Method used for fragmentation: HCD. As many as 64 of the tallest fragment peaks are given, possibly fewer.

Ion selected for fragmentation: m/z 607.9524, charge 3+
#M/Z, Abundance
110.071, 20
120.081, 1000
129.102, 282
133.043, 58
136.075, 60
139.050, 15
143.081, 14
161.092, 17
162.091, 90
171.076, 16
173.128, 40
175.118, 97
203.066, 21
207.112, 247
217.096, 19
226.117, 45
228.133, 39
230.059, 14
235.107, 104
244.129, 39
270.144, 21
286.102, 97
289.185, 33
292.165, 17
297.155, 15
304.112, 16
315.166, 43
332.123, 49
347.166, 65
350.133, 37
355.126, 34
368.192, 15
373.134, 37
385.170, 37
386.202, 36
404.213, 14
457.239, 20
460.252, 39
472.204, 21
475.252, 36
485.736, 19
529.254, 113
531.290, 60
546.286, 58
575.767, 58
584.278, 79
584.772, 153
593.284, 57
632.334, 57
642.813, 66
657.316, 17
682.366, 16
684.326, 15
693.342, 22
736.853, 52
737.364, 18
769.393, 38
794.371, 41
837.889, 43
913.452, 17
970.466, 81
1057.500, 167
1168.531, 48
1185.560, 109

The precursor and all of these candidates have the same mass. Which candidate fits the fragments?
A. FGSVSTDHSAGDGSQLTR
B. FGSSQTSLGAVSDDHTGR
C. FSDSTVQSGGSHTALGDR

Option C. The matched b and y ions number 2 for A, 2 for B and 20 for C.

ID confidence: 0.99
Ion assignments:
175.118 → y1+ +R
347.166 → y3+ +GD
460.252 → y4+ +L
531.290 → y5+ +A
632.334 → y6+ +T
769.393 → y7+ +H
913.452 → y9+ +GS
970.466 → y10+ +G
485.736 → y10++
1057.500 → y11+ +S
529.254 → y11++
1185.560 → y12+ +Q
593.284 → y12++
642.813 → y13++ +V
693.342 → y14++ +T
736.853 → y15++ +S
794.371 → y16++ +D
837.889 → y17++ +S
235.107 → b2+ +FS
350.133 → b3+ +D
1168.531 → y12-NH3+
584.278 → y12-H2O++
584.772 → y12-NH3++
684.326 → y14-H2O++
217.096 → b2-H2O+
332.123 → b3-H2O+
207.112 → a2+
203.066 → internal-SD
228.133 → internal-VQ
286.102 → internal-DST-H2O
297.155 → internal-VQS-H2O
304.112 → internal-DST
315.166 → internal-VQS
110.071 → immonium H
120.081 → immonium F